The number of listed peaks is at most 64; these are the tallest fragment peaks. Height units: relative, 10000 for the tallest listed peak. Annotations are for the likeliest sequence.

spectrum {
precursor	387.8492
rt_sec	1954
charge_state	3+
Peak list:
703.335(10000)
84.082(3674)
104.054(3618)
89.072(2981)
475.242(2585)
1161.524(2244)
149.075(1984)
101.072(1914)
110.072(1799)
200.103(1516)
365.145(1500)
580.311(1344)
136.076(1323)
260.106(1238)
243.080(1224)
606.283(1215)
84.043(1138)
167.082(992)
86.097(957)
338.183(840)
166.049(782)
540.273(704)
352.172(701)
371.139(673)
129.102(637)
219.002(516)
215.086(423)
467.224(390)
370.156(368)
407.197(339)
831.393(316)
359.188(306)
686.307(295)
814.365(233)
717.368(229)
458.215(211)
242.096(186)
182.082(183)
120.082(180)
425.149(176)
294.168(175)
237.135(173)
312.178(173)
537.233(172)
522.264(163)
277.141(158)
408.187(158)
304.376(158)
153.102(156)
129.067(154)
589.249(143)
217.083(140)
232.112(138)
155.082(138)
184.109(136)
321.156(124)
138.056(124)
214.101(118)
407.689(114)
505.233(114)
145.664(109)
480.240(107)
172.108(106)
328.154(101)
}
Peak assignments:
- immonium Q-NH3, 84.043
- immonium Q, 101.072
- immonium M, 104.054
- immonium H, 110.072
- immonium Y, 136.076
- a2, 172.108
- y1, 182.082
- b2, 200.103
- internal QM-CO, 232.112
- internal QM, 260.106
- internal HR, 294.168
- y2-NH3, 321.156
- y2, 338.183
- y5²⁺, 352.172
- y6-NH3²⁺, 407.689
- y3-NH3, 458.215
- y3, 475.242
- internal PMHR, 522.264
- y8-NH3²⁺, 537.233
- y4, 606.283
- y5-NH3, 686.307
- y5, 703.335
- y6-NH3, 814.365
- y6, 831.393
- parent, 1161.524
Shortlist:
1) AQMQPMHRY - 0.99
PTMs: none | Elemental formula: C49H76N16O13S2 | Precursor error: +3.3 ppm | Explained intensity: 59% | Bonds covered: 7 of 8 | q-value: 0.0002 | Stretches of unproven order: A1-Q2

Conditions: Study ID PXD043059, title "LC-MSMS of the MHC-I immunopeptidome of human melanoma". Biological source: Homo sapiens. Sample details: extract: MHC class I immunoprecipitated peptides. Protease: none. Instrument for these spectra: orbitrap.